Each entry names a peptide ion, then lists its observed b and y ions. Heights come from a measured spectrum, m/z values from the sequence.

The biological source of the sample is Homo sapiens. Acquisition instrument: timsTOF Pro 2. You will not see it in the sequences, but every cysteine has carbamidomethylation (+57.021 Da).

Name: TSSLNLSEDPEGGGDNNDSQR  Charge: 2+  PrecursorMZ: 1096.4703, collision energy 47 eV
  947.432   1000 <b9>
  733.322   939 <y6>
  503.246   931 <b5>
  1019.414   878 <y10>
  832.405   832 <b8>
  962.392   740 <y9>
  1245.509   634 <y12>
  1148.456   527 <y11>
  703.362   420 <b7>
  619.279   389 <y5>
  1576.611   366 <y15>
  1360.536   244 <y13>

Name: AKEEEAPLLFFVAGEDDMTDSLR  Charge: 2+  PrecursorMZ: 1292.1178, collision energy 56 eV
  1138.468   1000 <y10>
  755.357   736 <b7>
  952.404   546 <y8>
  658.304   460 <b6>
  1209.505   454 <y11>
  722.350   442 <y6>
  981.525   405 <b9>
  1455.642   160 <y13>

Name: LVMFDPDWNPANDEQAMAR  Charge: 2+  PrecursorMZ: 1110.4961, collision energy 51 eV
  1216.537   1000 <y11>
  448.234   969 <y4>
  344.200   928 <b3>
  1286.587   897 <b11>
  606.296   814 <b5>
  1102.495   784 <y10>
  1005.442   629 <y9>

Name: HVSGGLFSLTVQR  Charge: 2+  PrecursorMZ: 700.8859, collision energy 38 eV
  503.294   1000 <y4>
  703.410   925 <y6>
  1164.637   850 <y11>
  963.562   816 <y8>
  850.478   653 <y7>
  698.362   578 <b7>
  1077.605   571 <y10>
  898.478   544 <b9>
  324.167   531 <b3>
  1020.584   469 <y9>
  237.135   415 <b2>
  438.210   395 <b5>
  1263.706   204 <y12>

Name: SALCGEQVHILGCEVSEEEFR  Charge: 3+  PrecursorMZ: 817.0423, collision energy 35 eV
  1009.468   1000 <y17++>
  621.259   842 <y10++>
  852.406   724 <y14++>
  1089.483   697 <y18++>
  580.273   547 <y4>
  604.808   543 <b11++>
  777.856   480 <b14++>
  512.733   466 <y8++>
  916.436   425 <y15++>
  827.390   421 <b15++>
  796.347   394 <y6>
  548.266   371 <b10++>
  980.957   362 <y16++>
  709.315   339 <y5>
  1241.510   335 <y10>
  1095.525   276 <b10>
  432.191   262 <b4>
  895.416   262 <y7>
  1024.458   213 <y8>

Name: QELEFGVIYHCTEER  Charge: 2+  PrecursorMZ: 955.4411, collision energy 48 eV
  694.282   1000 <y5>
  371.193   956 <b3>
  534.252   893 <y4>
  433.204   777 <y3>
  994.405   732 <y7>
  1107.489   714 <y8>
  803.393   661 <b7>
  1410.647   536 <y11>
  1206.557   509 <y9>
  831.341   482 <y6>
  1263.579   473 <y10>
  304.162   402 <y2>

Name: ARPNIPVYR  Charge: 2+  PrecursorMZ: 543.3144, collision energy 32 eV
  552.325   1000 <b5>
  748.446   692 <b7>
  761.430   475 <y6>
  647.388   440 <y5>
  534.303   412 <y4>
  437.251   381 <y3>
  858.483   377 <y7>
  439.241   366 <b4>
  911.510   354 <b8>

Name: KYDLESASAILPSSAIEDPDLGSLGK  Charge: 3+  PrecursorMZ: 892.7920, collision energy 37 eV
  393.721   1000 <y8++>
  596.316   993 <b11++>
  823.935   993 <b16++>
  786.436   925 <y8>
  743.375   897 <y15++>
  461.272   856 <y5>
  539.774   706 <b10++>
  649.319   692 <b5>
  1078.542   692 <b10>
  574.356   685 <y6>
  1052.010   665 <b20++>
  1191.626   616 <b11>
  1180.579   603 <b23++>
  1388.690   548 <y14>
  965.457   541 <b9>
  807.388   534 <b7>
  736.351   527 <b6>
  1030.505   473 <y10>
  689.383   445 <y7>
  901.463   438 <y9>
  1214.626   411 <y12>
  1485.743   390 <y15>
  1143.589   377 <y11>
  1301.658   260 <y13>

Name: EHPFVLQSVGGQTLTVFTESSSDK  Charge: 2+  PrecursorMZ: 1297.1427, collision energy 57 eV
  511.230   1000 <b4>
  723.382   939 <b6>
  851.441   922 <b7>
  999.463   896 <y9>
  436.204   664 <y4>
  753.326   578 <y7>
  900.395   561 <y8>

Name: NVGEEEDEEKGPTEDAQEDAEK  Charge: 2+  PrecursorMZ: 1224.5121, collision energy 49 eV
  271.140   1000 <b3>
  347.193   719 <y3>
  790.358   541 <y7>
  1034.427   496 <y9>
  1031.380   400 <b9>
  1216.496   400 <b11>
  902.337   370 <b8>
  1289.549   355 <y12>

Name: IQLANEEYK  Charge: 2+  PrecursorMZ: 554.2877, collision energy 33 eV
  568.261   1000 <y4>
  753.341   822 <y6>
  866.425   754 <y7>
  682.304   737 <y5>
  994.484   449 <y8>

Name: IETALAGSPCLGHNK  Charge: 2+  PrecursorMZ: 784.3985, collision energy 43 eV
  344.182   1000 <b3>
  528.303   536 <b5>
  398.215   341 <y3>
  415.219   335 <b4>
  969.457   335 <y9>
  568.320   320 <y5>
  1040.494   293 <y10>
  912.436   228 <y8>
  743.393   225 <b8>
  1224.615   222 <y12>
  728.351   213 <y6>
  455.236   201 <y4>
  825.404   174 <y7>
  1325.663   153 <y13>
  1153.578   120 <y11>